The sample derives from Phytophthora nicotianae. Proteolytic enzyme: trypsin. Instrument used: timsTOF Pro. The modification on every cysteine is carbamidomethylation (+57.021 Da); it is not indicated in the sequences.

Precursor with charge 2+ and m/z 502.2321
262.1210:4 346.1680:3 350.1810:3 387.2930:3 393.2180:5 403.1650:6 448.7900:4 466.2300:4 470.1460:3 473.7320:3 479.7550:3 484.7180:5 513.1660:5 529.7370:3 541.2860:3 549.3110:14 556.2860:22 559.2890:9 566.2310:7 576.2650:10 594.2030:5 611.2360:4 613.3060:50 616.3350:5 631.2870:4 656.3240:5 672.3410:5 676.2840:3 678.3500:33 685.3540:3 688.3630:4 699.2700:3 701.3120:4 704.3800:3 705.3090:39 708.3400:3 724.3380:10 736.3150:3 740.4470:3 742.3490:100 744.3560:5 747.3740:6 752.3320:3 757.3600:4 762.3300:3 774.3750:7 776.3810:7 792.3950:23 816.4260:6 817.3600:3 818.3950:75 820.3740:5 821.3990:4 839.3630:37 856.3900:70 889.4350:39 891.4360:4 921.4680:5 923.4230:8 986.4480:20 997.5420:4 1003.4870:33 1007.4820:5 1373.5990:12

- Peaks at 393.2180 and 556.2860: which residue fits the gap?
  The residue matching the gap of 163.0680 is tyrosine (Y), residue mass 163.0633.

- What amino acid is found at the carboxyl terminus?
  Lysine, i.e. K.

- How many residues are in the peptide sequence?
  It has 8 residues.

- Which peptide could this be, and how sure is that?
  #1 FNEGYM[+15.9949]VK, probability 99%

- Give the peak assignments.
  262.1210 b2, 393.2180 y3, 549.3110 y5-CH4SO, 556.2860 y4, 613.3060 y5, 678.3500 y6-CH4SO, 724.3380 y6-H2O, 742.3490 y6, 792.3950 y7-CH4SO, 839.3630 y7-NH3, 856.3900 y7
Looks chimeric with: LALEDEQGK (2+), giving 576.2650 y5, 705.3090 y6, 818.3950 y7, 889.4350 y8